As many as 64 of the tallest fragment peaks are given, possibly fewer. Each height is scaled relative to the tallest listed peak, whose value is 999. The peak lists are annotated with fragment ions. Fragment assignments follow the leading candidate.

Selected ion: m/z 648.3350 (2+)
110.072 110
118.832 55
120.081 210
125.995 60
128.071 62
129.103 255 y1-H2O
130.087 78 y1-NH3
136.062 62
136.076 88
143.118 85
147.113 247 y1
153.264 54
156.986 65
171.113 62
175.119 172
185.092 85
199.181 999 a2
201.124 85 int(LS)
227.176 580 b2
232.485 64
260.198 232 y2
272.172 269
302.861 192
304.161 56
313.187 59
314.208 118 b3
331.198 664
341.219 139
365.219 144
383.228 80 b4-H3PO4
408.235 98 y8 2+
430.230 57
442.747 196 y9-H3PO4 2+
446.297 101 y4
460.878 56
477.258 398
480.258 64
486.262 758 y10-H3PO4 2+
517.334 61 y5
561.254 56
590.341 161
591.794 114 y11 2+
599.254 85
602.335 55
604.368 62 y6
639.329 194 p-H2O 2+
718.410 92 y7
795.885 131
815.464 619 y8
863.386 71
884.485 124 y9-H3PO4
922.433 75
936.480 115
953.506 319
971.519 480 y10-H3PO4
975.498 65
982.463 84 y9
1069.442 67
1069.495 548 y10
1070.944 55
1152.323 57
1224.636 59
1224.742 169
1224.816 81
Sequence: LLSS(ph)PNSASVLK
Chance of being right: 99%
Mods: phosphorylation on S4 | Elemental formula: C53H95N14O21P | Monoisotopic mass: 1294.6534 Da | Error: +1.6 ppm | Cleavages seen: 10 of 11 | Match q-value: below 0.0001

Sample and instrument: The sample is from Homo sapiens. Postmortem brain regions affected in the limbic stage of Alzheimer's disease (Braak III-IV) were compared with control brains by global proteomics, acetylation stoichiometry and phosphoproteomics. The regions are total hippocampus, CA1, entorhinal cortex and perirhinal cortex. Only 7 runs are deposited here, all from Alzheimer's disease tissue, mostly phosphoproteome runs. Sample details: material: brain tissue, entorhinal cortex; clinical group: Alzheimer's disease (Braak stage III-IV); extract: Fe(III)-IMAC phosphopeptide enrichment. The peptides result from digestion with trypsin. Fragmentation was carried out by HCD, with Q Exactive HF as the instrument.